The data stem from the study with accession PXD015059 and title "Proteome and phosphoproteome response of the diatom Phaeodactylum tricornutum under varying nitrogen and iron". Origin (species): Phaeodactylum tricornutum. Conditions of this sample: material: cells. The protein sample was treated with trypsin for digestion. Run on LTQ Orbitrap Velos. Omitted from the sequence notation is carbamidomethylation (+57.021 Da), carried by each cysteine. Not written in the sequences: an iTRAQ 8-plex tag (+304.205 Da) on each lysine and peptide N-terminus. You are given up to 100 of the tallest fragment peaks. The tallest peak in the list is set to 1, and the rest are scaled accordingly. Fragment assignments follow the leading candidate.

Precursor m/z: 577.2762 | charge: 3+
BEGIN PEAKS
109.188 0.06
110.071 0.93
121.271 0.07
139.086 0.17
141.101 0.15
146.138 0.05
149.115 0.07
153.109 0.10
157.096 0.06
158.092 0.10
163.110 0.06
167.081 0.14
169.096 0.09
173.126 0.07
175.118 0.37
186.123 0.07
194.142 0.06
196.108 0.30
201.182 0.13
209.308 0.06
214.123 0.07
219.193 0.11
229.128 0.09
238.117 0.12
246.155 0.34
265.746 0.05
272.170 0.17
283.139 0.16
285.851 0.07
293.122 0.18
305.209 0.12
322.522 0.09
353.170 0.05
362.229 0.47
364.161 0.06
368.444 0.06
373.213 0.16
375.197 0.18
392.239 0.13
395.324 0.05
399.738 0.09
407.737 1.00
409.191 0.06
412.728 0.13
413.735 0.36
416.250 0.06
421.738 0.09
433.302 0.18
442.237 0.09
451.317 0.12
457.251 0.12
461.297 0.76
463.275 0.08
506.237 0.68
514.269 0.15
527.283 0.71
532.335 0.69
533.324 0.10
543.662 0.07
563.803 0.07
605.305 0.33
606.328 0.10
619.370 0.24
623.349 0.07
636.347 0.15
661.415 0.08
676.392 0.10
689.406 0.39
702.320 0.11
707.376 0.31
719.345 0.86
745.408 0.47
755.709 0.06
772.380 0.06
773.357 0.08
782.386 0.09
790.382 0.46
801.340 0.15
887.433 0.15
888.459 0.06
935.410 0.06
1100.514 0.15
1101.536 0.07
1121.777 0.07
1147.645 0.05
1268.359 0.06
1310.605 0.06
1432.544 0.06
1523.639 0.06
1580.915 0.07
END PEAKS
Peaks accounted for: 175.118 = y1; 246.155 = y2; 375.197 = y3; 506.237 = y4; 605.305 = y5; 719.345 = y6; 790.382 = y7; 887.433 = y8; 362.229 = b1; 461.297 = b2; 532.335 = b3; 619.370 = b4; 676.392 = b5; 158.092 = y1-NH3; 229.128 = y2-NH3; 702.320 = y6-NH3; 772.380 = y7-H2O; 773.357 = y7-NH3; 1100.514 = y11-H3PO4; 745.408 = b6-H3PO4; 433.302 = a2; 141.101 = int(PA-CO); 169.096 = int(PA); 283.139 = int(PAN); 305.209 = intact tag
Match: GVASGS(+79.97)PANVMEAR
Chance of being right: 99%
Formula: C61[13C]7H117N21[15N]O26PS
Monoisotopic mass: 1728.8173 Da
Share of listed intensity explained: 45%
Bonds covered: 13 of 13
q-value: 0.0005
Neutral mass: 1728.807 Da
Order taken from the database: none